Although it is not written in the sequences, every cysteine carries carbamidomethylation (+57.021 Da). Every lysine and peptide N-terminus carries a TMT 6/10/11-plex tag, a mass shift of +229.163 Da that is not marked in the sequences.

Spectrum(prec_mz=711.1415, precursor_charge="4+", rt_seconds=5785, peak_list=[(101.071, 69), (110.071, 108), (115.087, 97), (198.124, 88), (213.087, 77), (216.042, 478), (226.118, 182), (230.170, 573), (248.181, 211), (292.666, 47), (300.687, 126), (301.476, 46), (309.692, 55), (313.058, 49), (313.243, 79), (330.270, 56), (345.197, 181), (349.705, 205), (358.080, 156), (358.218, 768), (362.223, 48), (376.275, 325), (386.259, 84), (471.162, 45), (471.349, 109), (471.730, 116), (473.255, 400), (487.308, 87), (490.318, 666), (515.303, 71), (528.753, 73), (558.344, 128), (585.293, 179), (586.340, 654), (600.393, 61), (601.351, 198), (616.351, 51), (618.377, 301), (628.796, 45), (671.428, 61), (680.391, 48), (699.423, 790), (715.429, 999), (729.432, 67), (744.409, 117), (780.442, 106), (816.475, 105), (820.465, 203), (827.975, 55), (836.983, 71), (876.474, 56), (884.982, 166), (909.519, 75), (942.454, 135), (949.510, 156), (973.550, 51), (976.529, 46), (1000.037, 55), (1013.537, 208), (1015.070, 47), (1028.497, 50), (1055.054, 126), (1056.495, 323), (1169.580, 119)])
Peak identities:
ion	m/z
Q immonium	101.07
int(PQ-CO)	198.12
Y(ph) immonium	216.04
int(PQ)	226.12
whole tag	230.17
y3++	309.69
b1+	345.20
y4-NH3++	349.71
int(Y(+79.97)N)	358.08
y4++	358.22
y1+	376.28
int(IY(+79.97)N)	471.16
int(LK)	471.35
b2+	473.26
int(KE)	487.31
y2+	490.32
a3+	558.34
b3+	586.34
int(LKE)	600.39
y3-NH3+	601.35
int(KEE)	616.35
y3+	618.38
a4+	671.43
b4+	699.42
y4+	715.43
int(LKEE)	729.43
int(KEEQ)	744.41
y9++	780.44
y5+	816.48
b9++	820.47
y10-H2O++	827.98
y10++	836.98
b10-NH3++	876.47
b10++	884.98
b5+	942.45
b11++	949.51
b12++	1013.54
a6+	1028.50
b13-H2O++	1055.05
b6+	1056.50
b7+	1169.58
Peptide call: DQLIY(+79.97)NLLKEEQTPQNK (confidence 99%)
Modified residues: phosphorylation on Y5
Molecular formula: C115[13C]12H209N27[15N]3O40P
Mass error: +2.6 ppm
Matched intensity: 84%
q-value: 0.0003

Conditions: Sampled organism(s): Homo sapiens. The digestion used trypsin. Fragmentation | HCD.